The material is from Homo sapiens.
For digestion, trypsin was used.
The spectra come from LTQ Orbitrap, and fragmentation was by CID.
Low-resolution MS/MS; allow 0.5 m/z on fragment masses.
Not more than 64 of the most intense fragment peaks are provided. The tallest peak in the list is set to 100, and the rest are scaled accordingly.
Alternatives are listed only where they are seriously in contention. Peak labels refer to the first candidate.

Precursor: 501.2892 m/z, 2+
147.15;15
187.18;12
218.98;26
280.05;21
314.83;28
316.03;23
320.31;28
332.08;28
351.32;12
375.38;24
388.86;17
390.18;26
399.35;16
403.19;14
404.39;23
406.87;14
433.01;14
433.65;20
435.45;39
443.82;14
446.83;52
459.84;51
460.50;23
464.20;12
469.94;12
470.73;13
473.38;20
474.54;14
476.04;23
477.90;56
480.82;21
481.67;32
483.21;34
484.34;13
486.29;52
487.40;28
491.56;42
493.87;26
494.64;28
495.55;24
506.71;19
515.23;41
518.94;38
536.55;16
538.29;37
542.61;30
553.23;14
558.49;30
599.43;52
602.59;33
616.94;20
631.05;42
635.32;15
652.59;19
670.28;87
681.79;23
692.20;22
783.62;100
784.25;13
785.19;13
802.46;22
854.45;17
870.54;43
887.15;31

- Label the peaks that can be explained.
  218.98 y2, 599.43 y6, 854.45 y9, 403.19 b4, 870.54 b9, 332.08 b3 or y3, 670.28 y7 or b7

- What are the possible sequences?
  FSPAGPILSI
Reliability: 0.99

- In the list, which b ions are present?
  b4 and b9.

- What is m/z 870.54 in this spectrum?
  m/z 870.54 is labelled b9, which refers to the first 9 residues (FSPAGPILS), charge 1+.

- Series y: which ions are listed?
  y2, y6 and y9.

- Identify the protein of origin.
  Polyadenylate-binding protein 1 (PABPC1, P11940), residues 31 to 40; number of other genes with the same peptide: 3.